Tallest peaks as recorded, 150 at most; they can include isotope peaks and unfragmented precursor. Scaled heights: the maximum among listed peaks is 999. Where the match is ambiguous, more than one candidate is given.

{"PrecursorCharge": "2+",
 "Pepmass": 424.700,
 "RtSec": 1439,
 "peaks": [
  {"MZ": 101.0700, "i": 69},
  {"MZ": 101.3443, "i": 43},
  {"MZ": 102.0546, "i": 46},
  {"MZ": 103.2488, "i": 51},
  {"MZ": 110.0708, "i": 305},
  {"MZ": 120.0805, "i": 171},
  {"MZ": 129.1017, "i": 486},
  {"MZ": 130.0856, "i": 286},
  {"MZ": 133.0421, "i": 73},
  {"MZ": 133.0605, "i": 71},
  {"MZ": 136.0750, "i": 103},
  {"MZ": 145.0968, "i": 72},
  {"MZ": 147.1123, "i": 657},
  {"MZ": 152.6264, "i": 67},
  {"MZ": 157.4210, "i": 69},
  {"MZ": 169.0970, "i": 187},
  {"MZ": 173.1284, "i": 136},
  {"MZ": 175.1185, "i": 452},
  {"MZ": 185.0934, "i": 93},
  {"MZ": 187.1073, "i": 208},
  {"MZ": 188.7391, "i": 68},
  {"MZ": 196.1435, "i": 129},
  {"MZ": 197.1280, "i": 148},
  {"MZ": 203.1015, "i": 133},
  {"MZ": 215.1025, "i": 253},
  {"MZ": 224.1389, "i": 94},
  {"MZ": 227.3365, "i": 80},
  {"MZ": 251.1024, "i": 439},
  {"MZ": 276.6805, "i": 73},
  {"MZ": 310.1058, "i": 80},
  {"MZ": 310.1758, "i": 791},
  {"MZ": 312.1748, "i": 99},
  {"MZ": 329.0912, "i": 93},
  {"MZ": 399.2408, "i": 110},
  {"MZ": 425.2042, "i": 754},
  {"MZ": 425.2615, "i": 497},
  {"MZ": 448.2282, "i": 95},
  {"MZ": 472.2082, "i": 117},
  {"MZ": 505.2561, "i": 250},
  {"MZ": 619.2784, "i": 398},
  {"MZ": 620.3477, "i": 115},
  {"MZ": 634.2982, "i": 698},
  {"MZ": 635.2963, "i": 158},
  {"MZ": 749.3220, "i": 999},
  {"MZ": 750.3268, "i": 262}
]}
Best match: VDEGC(cam)LR
Probability correct: 99%
Modified residues: carbamidomethylation on C5
Elemental formula: C33H57N11O13S
Monoisotopic mass: 847.3858 Da
Explained intensity: 33%
Protein: Diacylglycerol kinase epsilon (DGKE, P52429)
Protein positions: 94-100
Neutral mass: 847.385 Da
Explained peaks: y1 = 175.1185 | y3 = 448.2282 | y4 = 505.2561 | y5 = 634.2982 | y6 = 749.3220 | b2 = 215.1025 | a2 = 187.1073 | immonium E = 102.0546 | immonium C(cam) = 133.0421 | y5 13C = 635.2963 | y6 13C = 750.3268

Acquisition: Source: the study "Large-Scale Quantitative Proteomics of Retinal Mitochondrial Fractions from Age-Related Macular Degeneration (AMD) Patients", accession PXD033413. Derived from Homo sapiens. The sample: material: retinal pigment epithelium, organelle-enriched fraction; clinical group: no AMD (Minnesota Grading System stage 1). The sample was digested using trypsin. The instrument used was Orbitrap Fusion Lumos.